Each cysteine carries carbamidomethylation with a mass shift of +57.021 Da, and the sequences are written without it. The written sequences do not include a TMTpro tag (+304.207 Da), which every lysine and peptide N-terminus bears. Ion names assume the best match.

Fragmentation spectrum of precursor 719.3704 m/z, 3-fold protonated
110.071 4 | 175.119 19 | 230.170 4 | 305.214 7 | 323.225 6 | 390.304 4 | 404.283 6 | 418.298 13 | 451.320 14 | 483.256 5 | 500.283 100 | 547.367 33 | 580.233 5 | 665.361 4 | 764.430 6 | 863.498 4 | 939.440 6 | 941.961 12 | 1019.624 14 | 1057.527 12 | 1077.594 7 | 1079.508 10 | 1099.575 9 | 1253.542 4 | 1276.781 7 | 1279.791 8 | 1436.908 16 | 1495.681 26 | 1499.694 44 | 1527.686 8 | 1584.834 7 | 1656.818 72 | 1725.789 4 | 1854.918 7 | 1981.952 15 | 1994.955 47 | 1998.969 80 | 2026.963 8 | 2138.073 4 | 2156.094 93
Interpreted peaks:
175.119	y1
305.214	cleaved tag
404.283	b1
483.256	y4-NH3
500.283	y4
665.361	b3
764.430	b4
863.498	b5
1057.527	y9
1099.575	b7
1656.818	b12
2156.094	prec
Peptide call: VTCVVVDISQNDPEVR with a sodium ion in place of a proton (+21.982 Da) (unlocalised) (about even)

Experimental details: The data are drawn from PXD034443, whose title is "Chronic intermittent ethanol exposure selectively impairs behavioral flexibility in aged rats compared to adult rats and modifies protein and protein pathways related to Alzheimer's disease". Material from Rattus norvegicus was analysed. Sample details: material: hippocampus; time: aged (70 weeks old at start); tmt mix: ethanol gavage and water gavage rats; fraction: 21. The peptides result from digestion with trypsin. Instrument = Q Exactive HF.